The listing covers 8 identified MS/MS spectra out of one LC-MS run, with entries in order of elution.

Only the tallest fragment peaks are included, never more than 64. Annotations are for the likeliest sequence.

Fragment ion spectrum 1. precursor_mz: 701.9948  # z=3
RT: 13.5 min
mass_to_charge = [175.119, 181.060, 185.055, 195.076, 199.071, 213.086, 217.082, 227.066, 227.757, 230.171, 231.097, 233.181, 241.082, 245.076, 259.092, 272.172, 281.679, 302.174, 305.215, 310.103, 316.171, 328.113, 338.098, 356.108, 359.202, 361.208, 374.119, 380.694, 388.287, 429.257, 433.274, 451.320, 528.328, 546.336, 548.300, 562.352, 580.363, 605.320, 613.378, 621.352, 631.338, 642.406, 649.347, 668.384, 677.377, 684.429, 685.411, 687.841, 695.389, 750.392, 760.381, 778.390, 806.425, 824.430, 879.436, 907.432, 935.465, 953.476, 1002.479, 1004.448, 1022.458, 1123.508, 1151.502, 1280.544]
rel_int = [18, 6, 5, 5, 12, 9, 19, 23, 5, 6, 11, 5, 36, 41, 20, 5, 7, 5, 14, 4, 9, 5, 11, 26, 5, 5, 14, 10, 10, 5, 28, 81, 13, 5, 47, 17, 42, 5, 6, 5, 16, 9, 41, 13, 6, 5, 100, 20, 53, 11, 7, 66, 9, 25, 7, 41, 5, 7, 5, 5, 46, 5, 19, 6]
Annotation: 199.07 is internal DT-H2O, 213.09 is internal TE-H2O, 217.08 is internal DT, 227.07 is internal ED-H2O, 231.10 is internal TE, 241.08 is internal EE-H2O, 245.08 is internal ED, 259.09 is internal EE, 281.68 is y2-H2O 2+, 305.22 is cleaved tag, 356.11 is internal EED-H2O, 374.12 is internal EED, 433.27 is b1, 451.32 is y1, 548.30 is b2, 562.35 is y2-H2O, 580.36 is y2, 621.35 is a3, 631.34 is b3-H2O, 649.35 is b3, 677.38 is y3-H2O, 695.39 is y3, 750.39 is a4, 760.38 is b4-H2O, 778.39 is b4, 806.43 is y4-H2O, 824.43 is y4, 879.44 is a5, 907.43 is b5, 935.47 is y5-H2O, 953.48 is y5, 1004.45 is b6-H2O, 1022.46 is b6, 1123.51 is a7, 1151.50 is b7, 1280.54 is b8
Possible peptides:
#1 (+304.21)-QDTEEDEEEDEK(+304.21), 99%

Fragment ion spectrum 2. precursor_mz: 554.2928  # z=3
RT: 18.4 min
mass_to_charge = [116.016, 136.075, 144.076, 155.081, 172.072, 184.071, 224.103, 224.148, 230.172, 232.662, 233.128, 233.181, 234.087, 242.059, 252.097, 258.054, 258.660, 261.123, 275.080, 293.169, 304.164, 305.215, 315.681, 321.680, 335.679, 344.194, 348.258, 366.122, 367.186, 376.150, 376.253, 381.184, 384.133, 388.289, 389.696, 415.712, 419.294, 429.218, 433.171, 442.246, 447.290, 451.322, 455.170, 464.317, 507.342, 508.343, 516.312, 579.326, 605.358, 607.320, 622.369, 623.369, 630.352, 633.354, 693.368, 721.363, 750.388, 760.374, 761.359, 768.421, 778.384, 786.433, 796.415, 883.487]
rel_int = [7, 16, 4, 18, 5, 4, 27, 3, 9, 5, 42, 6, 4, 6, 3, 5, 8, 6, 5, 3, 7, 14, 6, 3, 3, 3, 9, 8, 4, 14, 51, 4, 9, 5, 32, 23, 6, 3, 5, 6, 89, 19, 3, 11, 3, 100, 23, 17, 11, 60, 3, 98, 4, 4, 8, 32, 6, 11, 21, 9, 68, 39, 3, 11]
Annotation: 136.08 is immonium Y, 144.08 is internal NG-CO, 155.08 is internal GP, 172.07 is internal NG, 233.13 is internal PY-CO, 261.12 is internal PY, 275.08 is internal C(+57.02)N, 305.22 is cleaved tag, 348.26 is a1, 376.15 is internal PYD, 376.25 is b1, 419.29 is a2, 433.17 is internal GPYD, 442.25 is y5 2+, 447.29 is b2, 451.32 is y1, 508.34 is y2, 579.33 is a3, 605.36 is y3-H2O, 607.32 is b3, 623.37 is y3, 693.37 is a4, 721.36 is b4, 750.39 is a5, 760.37 is b5-H2O, 761.36 is b5-NH3, 768.42 is y4-H2O, 778.38 is b5, 786.43 is y4, 883.49 is y5
Possible peptides:
#1 (+304.21)-AAC(+57.02)NGPYDGK(+304.21), 99%

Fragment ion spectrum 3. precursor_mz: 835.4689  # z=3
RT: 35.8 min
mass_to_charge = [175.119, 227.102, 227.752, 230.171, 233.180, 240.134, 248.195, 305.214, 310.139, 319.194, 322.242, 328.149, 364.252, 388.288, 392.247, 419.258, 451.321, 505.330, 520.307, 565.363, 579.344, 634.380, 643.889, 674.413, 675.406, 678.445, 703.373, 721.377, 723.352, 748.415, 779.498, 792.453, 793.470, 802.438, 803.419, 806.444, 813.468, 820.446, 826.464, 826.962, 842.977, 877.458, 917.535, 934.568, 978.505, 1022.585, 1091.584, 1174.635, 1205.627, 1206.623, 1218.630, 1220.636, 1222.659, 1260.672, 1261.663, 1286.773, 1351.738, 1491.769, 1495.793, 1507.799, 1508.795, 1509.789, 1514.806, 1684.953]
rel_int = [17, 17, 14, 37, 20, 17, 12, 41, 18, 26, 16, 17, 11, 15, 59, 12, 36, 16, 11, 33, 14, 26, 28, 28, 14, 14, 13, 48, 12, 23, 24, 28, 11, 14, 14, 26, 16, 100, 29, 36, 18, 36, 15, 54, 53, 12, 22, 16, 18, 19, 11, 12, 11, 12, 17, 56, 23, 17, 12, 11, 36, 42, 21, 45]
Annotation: 175.12 is y1, 240.13 is internal APA, 305.21 is cleaved tag, 310.14 is internal PET-H2O, 328.15 is internal PET, 419.26 is b1, 520.31 is b2, 643.89 is y9 2+, 703.37 is b4-H2O, 721.38 is b4, 792.45 is a5, 802.44 is b5-H2O, 803.42 is b5-NH3, 820.45 is b5, 842.98 is y13 2+, 917.54 is y5-NH3, 934.57 is y5, 1218.63 is b9, 1286.77 is y9, 1684.95 is y13
Possible peptides:
#1 (+304.21)-NTNSVPETAPAAIPETK(+304.21)R, 90%

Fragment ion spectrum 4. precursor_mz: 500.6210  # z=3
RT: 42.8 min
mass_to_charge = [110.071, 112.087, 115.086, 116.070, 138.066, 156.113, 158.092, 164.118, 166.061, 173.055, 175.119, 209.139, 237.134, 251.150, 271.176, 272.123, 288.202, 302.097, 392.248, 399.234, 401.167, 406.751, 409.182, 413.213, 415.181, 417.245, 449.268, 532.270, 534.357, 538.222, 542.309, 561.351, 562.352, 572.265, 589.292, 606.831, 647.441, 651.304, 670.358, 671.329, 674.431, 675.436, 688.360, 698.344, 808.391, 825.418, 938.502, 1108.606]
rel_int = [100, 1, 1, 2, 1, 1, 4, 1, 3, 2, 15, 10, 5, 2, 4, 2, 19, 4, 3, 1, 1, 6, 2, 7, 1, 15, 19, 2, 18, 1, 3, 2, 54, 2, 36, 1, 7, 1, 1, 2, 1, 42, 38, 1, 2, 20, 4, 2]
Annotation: 110.07 is immonium H, 112.09 is immonium R-NH3, 158.09 is y1-NH3, 173.06 is internal GD, 175.12 is y1, 209.14 is internal HV-CO, 237.13 is internal HV, 251.15 is internal IH, 271.18 is y2-NH3, 272.12 is internal VGD, 288.20 is y2, 302.10 is internal GDE, 392.25 is b1, 399.23 is y3-H2O, 401.17 is internal VGDE, 406.75 is b5 2+, 409.18 is internal HVGD, 413.21 is y7 2+, 415.18 is internal GDEL, 417.25 is y3, 449.27 is b2, 532.27 is y4, 534.36 is a3, 542.31 is b8 2+, 562.35 is b3, 572.27 is y5-NH3, 589.29 is y5, 606.83 is b9 2+, 647.44 is a4, 670.36 is y6-H2O, 671.33 is y6-NH3, 675.44 is b4, 688.36 is y6, 808.39 is y7-NH3, 825.42 is y7, 938.50 is y8, 1108.61 is y10
Possible peptides:
#1 (+304.21)-SGLIHVGDELR, 99%

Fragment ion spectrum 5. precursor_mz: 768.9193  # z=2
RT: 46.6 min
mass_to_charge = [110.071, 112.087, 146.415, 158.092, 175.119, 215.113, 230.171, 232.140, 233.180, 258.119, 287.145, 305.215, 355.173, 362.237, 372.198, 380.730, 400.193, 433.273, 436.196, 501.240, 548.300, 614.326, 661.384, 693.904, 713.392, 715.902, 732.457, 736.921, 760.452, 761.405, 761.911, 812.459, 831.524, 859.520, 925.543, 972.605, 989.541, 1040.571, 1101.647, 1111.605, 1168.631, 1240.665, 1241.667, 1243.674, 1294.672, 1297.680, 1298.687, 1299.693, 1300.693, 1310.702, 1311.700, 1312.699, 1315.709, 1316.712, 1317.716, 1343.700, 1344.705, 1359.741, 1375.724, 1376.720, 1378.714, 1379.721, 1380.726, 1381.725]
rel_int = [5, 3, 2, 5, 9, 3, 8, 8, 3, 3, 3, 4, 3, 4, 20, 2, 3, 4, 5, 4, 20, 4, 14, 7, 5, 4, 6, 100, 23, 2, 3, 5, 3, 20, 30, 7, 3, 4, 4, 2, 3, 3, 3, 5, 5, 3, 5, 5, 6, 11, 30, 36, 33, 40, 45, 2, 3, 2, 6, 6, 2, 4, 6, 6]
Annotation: 112.09 is immonium R-NH3, 158.09 is y1-NH3, 175.12 is y1, 215.11 is y2-NH3, 232.14 is y2, 305.22 is cleaved tag, 362.24 is b1, 372.20 is y4-CH4SO, 433.27 is b2, 436.20 is y4, 501.24 is y5-CH4SO, 548.30 is b3, 614.33 is y6-CH4SO, 661.38 is b4, 713.39 is y7-CH4SO, 732.46 is a5, 736.92 is precursor-CH4SO 2+, 760.45 is b5, 812.46 is y8-CH4SO, 831.52 is a6, 859.52 is b6, 925.54 is y9-CH4SO, 972.61 is b7, 989.54 is y9, 1040.57 is y10-CH4SO, 1101.65 is b8, 1111.61 is y11-CH4SO, 1344.71 is b11-H2O
Possible peptides:
#1 (+304.21)-GADLVVIEGM(+15.99)GR, 99%

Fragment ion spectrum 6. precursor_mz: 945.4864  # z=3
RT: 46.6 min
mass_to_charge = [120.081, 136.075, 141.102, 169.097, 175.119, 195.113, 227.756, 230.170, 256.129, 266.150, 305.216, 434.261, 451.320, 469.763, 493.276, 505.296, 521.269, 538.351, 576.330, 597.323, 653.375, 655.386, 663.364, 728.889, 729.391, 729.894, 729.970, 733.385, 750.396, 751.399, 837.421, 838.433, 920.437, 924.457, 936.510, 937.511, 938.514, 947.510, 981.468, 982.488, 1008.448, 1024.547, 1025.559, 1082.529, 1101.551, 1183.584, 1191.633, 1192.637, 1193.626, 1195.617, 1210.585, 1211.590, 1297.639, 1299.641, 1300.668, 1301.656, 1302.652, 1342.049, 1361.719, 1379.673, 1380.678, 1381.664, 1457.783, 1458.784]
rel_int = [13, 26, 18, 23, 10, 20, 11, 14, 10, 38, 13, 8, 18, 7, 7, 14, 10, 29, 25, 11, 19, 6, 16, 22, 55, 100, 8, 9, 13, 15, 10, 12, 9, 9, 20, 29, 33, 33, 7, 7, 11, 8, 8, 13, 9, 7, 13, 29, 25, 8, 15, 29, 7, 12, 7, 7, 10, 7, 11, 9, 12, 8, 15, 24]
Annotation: 256.13 is internal PAS, 266.15 is internal PAP, 305.22 is cleaved tag, 434.26 is b1, 451.32 is y1, 505.30 is b2, 521.27 is internal PPAPAS, 538.35 is y2, 576.33 is b3, 653.38 is y3, 663.36 is b4, 728.89 is y11 2+, 750.40 is b5, 837.42 is b6, 924.46 is b7, 936.51 is y5, 1082.53 is b9, 1191.63 is y8, 1210.59 is b10
Possible peptides:
#1 (+304.21)-EAASSSSGTQPAPPAPASPWDSK(+304.21), 99%

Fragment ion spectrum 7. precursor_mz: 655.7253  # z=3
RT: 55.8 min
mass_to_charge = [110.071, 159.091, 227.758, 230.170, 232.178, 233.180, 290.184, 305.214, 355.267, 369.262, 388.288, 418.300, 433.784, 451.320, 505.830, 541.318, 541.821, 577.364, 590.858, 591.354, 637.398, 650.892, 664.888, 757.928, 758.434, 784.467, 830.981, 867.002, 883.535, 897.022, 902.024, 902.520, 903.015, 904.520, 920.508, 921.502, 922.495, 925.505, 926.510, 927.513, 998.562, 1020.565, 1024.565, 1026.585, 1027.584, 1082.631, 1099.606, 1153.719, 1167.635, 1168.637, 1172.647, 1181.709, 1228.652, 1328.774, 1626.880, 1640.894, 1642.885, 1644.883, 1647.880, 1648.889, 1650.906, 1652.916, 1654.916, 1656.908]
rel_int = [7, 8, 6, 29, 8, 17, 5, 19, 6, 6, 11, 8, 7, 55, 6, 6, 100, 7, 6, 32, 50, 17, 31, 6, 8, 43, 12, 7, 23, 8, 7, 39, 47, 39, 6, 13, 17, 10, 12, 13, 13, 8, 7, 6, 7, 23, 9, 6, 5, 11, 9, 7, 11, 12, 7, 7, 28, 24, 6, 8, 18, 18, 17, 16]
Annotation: 159.09 is immonium W, 305.21 is cleaved tag, 369.26 is b1 2+, 433.78 is b2 2+, 451.32 is y1, 541.82 is b4 2+, 591.35 is b5 2+, 637.40 is y2, 664.89 is b6 2+, 757.93 is b7 2+, 758.43 is b7 2+ iso1, 784.47 is y3, 883.54 is y4, 998.56 is y5, 1082.63 is b4, 1099.61 is y6, 1181.71 is b5, 1228.65 is y7, 1328.77 is b6
Possible peptides:
#1 (+304.21)-K(+304.21)ETDVFWK(+304.21), 99%

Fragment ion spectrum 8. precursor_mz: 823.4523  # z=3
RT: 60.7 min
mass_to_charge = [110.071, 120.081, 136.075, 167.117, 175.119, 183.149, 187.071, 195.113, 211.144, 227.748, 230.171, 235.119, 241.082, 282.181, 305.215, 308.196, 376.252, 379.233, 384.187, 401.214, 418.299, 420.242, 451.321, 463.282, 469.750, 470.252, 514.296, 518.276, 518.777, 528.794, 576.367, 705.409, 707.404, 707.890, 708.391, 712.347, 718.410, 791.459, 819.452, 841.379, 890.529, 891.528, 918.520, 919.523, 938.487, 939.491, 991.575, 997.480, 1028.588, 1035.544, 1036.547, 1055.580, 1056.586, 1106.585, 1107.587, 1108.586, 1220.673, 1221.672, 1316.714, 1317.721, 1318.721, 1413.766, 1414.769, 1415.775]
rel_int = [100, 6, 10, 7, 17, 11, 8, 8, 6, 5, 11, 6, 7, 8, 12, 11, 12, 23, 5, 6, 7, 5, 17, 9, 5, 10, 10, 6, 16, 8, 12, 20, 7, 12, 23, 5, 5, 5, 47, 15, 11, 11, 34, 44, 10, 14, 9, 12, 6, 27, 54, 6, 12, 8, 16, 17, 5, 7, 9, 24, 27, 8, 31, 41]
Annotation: 110.07 is immonium H, 167.12 is internal PP-CO, 175.12 is y1, 183.15 is internal PI-CO, 195.11 is internal PP, 211.14 is internal PI, 235.12 is internal HP, 282.18 is internal PIA, 305.22 is cleaved tag, 308.20 is internal PPI, 376.25 is b1, 379.23 is internal PPIA, 384.19 is y3-NH3, 401.21 is y3, 463.28 is b2, 469.75 is y8 2+, 514.30 is y4, 518.28 is y9 2+, 576.37 is b3, 705.41 is b4, 791.46 is a5, 819.45 is b5, 890.53 is a6, 891.53 is a6 iso1, 918.52 is b6, 938.49 is y8, 1035.54 is y9, 1055.58 is b7, 1106.59 is y10, 1316.71 is y12, 1413.77 is y13
Possible peptides:
#1 (+304.21)-ASLENVHPPIAPPPTEIPER, 99%

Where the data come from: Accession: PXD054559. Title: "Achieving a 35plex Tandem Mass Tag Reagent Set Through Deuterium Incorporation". Sampled organism(s): Homo sapiens. Sample details: material: cells. The sample was digested using trypsin. Fragmentation type: HCD.